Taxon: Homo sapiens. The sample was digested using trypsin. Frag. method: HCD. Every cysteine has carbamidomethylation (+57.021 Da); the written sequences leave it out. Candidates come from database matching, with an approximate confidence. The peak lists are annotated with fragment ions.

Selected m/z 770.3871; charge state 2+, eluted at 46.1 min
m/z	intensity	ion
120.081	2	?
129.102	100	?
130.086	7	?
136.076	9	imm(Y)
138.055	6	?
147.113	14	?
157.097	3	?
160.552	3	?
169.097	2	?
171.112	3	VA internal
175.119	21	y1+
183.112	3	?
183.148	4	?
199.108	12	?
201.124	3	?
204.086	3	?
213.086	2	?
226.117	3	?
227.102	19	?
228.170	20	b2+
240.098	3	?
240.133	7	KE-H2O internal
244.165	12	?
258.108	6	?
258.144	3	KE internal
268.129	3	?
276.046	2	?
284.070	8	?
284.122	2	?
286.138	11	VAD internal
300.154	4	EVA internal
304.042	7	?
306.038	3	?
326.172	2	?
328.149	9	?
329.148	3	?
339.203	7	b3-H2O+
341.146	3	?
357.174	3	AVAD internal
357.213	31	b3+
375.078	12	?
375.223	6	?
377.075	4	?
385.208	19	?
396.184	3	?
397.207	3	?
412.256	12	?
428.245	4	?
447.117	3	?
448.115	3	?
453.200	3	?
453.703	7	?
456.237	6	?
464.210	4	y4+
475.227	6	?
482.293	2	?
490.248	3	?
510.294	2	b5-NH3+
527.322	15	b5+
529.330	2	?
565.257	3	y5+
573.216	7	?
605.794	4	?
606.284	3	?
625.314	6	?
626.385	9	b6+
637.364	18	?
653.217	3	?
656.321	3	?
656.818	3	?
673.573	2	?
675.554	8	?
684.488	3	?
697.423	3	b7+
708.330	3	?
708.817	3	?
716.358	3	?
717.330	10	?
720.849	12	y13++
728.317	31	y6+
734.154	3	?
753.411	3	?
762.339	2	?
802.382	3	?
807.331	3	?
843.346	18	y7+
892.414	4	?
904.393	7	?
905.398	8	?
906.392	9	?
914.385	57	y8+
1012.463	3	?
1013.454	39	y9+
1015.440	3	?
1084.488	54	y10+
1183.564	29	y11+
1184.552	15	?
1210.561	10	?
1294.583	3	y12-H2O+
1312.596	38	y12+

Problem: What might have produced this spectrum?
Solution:
- VKEVAVADYTSSDR (0.99)